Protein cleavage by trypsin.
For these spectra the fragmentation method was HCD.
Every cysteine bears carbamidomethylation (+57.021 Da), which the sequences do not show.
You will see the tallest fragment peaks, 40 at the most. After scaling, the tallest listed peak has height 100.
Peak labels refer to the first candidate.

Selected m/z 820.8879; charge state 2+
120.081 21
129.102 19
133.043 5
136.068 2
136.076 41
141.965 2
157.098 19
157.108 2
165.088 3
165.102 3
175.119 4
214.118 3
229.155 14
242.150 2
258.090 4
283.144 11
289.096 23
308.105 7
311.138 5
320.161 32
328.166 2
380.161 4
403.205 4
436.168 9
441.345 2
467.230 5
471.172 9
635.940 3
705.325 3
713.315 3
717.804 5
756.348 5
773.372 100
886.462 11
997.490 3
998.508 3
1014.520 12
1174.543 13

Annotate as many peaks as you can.
imm(F) at 120.081, a1 at 129.102, imm(C(cam)) at 133.043, imm(Y) at 136.076, b1 at 157.098, y1-H2O at 157.108, y1 at 175.119, QI internal at 242.150, PC internal at 258.090, YF-CO internal at 283.144, CQ internal at 289.096, FC internal at 308.105, YF internal at 311.138, b2 at 320.161, y4 at 403.205, FCQ internal at 436.168, b3 at 467.230, YFC internal at 471.172, y7-NH3 at 756.348, y7 at 773.372, y8 at 886.462, y9-NH3 at 997.490, y9 at 1014.520, y10 at 1174.543

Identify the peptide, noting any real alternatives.
  (+43.01)-IYFCQIPCLNGGR (0.99)

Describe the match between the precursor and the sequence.
m/z calculated: 820.8872. Resulting error: +0.8 ppm.

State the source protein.
Latent-transforming growth factor beta-binding protein 2 (LTBP2, Q14767), residues 397 to 409.